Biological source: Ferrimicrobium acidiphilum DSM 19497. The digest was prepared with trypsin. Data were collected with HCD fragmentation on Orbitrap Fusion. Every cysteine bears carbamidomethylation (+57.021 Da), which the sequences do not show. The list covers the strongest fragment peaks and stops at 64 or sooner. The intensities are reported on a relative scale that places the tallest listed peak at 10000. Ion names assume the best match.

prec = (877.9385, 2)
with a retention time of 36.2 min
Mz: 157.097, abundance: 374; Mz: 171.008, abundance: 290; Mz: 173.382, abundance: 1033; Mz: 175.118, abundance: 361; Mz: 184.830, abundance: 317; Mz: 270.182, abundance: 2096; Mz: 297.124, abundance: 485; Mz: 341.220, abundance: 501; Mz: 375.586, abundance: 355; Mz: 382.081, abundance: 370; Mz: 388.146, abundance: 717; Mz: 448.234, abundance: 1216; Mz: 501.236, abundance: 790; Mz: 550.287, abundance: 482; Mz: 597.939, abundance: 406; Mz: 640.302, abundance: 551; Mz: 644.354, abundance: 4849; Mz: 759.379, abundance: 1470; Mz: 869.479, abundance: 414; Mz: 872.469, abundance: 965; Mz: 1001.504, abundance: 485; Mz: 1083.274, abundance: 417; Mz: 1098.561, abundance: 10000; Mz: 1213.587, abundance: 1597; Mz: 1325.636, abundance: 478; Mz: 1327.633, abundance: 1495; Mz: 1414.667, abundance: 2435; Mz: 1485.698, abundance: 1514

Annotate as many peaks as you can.
b2 at 157.097, y1 at 175.118, b3 at 270.182, b4 at 341.220, int. ASND at 388.146, y3 at 448.234, b7-NH3 at 640.302, y5 at 644.354, y6 at 759.379, y7 at 872.469, y8 at 1001.504, y9 at 1098.561, y10 at 1213.587, y11 at 1327.633, y12 at 1414.667, y13 at 1485.698

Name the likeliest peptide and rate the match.
1. GVLASNDPELDPVSWR (high, 99%)

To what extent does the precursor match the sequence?
The expected m/z is 877.9390, making the error -0.6 ppm.

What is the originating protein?
Tyrosine-protein phosphatase (iphP3, A0A0D8FRM9), residues 182 to 197.

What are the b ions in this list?
b2, b3 and b4.